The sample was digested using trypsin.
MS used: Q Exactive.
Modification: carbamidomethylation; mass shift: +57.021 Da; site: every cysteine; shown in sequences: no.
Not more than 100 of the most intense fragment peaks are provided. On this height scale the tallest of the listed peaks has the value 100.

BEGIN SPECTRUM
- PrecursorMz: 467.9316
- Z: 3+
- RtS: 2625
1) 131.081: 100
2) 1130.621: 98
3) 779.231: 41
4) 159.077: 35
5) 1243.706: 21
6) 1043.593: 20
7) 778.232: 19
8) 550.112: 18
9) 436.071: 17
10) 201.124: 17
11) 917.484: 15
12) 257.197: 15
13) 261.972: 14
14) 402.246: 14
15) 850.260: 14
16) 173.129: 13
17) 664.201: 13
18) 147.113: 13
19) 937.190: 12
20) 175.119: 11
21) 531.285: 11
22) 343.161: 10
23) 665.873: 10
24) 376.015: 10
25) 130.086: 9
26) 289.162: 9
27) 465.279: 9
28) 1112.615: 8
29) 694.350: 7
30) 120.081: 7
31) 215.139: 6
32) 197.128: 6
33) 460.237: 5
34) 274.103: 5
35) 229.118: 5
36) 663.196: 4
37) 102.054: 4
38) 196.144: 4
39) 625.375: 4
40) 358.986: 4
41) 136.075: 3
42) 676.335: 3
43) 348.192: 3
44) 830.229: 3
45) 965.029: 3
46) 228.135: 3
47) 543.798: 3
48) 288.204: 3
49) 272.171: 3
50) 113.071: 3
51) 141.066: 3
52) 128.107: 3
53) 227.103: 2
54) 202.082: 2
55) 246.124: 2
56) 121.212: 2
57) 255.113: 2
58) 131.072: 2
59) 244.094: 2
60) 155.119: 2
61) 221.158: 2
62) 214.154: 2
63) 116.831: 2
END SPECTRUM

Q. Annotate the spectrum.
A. y1 (175.119), y2 (272.171), y8++ (465.279), y9 (1043.593), y11 (1243.706), y12++ (665.873), b2 (159.077), b11 (1130.621), y5-NH3 (625.375), b2-H2O (141.066), a2 (131.081), internal SL-CO (173.129), internal TI-H2O (197.128), internal SL (201.124), internal SN (202.082), internal TI (215.139)

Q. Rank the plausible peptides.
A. ASLSNSTVTIRPR
Certainty: 0.99

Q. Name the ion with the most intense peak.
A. The peak at m/z 131.081 is a2: the first 2 residues (AS), charge 1+, minus CO.

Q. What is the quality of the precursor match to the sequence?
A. The computed m/z is 467.9318; the error is therefore -0.4 ppm.